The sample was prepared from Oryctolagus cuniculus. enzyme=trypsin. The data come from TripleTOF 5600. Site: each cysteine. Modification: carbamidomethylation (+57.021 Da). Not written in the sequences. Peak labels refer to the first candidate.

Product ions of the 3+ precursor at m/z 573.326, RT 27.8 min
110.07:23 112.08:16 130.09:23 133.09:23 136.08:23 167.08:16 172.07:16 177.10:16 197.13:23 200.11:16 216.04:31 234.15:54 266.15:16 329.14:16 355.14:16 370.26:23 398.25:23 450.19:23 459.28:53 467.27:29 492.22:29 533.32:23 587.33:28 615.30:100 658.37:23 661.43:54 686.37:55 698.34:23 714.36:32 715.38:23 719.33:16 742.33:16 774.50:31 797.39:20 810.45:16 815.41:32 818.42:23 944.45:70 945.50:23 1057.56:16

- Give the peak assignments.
  234.15 y2
370.26 a3
398.25 b3
533.32 y5
615.30 b5
661.43 y6
686.37 b12(2+)
714.36 b6
774.50 y7
797.39 b7-H2O
815.41 b7
944.45 b8
1057.56 b9

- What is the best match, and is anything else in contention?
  {"RLQCGVTEIKVSLSK": "very high, 99%"}

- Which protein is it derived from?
  Uromodulin (UMOD, A0A5F9CJT7), residues 372 to 386.

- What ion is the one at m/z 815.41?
  For m/z 815.41, the assignment is b7: the first 7 residues (RLQCGVT), charge 1+.

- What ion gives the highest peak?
  m/z 615.30 corresponds to b5, i.e. the first 5 residues (RLQCG), charge 1+.

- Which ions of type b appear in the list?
  b3, b5, b6, b7, b8, b9 and b12.